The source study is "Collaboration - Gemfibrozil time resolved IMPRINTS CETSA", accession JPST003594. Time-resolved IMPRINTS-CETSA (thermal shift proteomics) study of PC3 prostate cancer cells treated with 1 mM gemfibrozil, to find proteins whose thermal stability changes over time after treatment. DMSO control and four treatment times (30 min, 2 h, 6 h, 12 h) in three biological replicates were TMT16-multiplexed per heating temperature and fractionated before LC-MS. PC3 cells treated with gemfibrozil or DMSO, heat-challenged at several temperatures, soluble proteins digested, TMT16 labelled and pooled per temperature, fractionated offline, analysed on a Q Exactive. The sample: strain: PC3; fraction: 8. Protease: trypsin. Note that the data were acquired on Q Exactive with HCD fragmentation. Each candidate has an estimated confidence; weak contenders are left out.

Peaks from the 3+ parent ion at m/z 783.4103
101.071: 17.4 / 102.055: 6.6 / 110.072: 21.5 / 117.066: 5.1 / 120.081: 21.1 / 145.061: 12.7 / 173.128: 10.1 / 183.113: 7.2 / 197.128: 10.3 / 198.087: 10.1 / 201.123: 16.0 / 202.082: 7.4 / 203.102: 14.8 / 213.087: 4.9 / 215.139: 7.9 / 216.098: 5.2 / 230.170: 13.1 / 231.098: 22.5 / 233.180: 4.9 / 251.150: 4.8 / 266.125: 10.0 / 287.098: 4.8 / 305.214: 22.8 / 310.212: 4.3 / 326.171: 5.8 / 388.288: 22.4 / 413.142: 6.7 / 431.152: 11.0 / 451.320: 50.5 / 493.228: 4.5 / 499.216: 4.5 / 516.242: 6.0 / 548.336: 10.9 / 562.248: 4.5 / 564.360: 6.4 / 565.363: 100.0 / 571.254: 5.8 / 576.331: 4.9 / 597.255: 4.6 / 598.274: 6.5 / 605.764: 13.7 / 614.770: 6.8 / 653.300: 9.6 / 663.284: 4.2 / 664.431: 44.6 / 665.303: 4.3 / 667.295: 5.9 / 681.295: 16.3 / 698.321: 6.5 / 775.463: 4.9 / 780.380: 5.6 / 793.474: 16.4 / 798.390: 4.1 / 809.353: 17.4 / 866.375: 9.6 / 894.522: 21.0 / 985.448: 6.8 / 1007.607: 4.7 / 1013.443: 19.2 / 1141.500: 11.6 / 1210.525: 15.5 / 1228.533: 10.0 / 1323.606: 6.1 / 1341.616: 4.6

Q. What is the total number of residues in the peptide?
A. Number of residues: 20.

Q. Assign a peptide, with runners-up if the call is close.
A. SGGGGDIHQGFQSLLTEVNK(tmtpro)
Est. probability: 0.99
Competing matches: none close

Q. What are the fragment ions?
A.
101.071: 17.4 imm. Q / 102.055: 6.6 imm. E / 110.072: 21.5 imm. H / 117.066: 5.1 a2 / 120.081: 21.1 imm. F / 145.061: 12.7 b2 / 173.128: 10.1 SL-CO internal / 183.113: 7.2 SL-H2O internal / 197.128: 10.3 LT-H2O internal / 198.087: 10.1 QS-H2O internal / 201.123: 16.0 SL internal / 202.082: 7.4 b3 / 203.102: 14.8 TE-CO internal / 213.087: 4.9 TE-H2O internal / 215.139: 7.9 LT internal / 216.098: 5.2 QS internal / 230.170: 13.1 n/a / 231.098: 22.5 TE internal / 233.180: 4.9 n/a / 251.150: 4.8 IH internal / 266.125: 10.0 HQ internal / 287.098: 4.8 GGGD internal / 305.214: 22.8 intact tag / 310.212: 4.3 n/a / 326.171: 5.8 n/a / 388.288: 22.4 n/a / 413.142: 6.7 b6-H2O / 431.152: 11.0 b6 / 451.320: 50.5 y1 / 493.228: 4.5 n/a / 499.216: 4.5 n/a / 516.242: 6.0 n/a / 548.336: 10.9 y2-NH3 / 562.248: 4.5 b12-H2O 2+ / 564.360: 6.4 n/a / 565.363: 100.0 y2 / 571.254: 5.8 b12 2+ / 576.331: 4.9 n/a / 597.255: 4.6 n/a / 598.274: 6.5 n/a / 605.764: 13.7 b13-H2O 2+ / 614.770: 6.8 b13 2+ / 653.300: 9.6 a8 / 663.284: 4.2 b8-H2O / 664.431: 44.6 y3 / 665.303: 4.3 n/a / 667.295: 5.9 n/a / 681.295: 16.3 b8 / 698.321: 6.5 n/a / 775.463: 4.9 y4-H2O / 780.380: 5.6 n/a / 793.474: 16.4 y4 / 798.390: 4.1 n/a / 809.353: 17.4 b9 / 866.375: 9.6 b10 / 894.522: 21.0 y5 / 985.448: 6.8 a11 / 1007.607: 4.7 y6 / 1013.443: 19.2 b11 / 1141.500: 11.6 b12 / 1210.525: 15.5 b13-H2O / 1228.533: 10.0 b13 / 1323.606: 6.1 b14-H2O / 1341.616: 4.6 b14

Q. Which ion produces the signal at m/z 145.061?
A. What appears at m/z 145.061 is b2, namely the first 2 residues (SG), charge 1+.

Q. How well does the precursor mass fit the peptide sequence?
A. Computed m/z 783.4104, giving -0.1 ppm error.

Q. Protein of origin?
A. Serpin B6 (SERPINB6, P35237), residues 62 to 81.

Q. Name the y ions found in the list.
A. y1, y2, y3, y4, y5 and y6.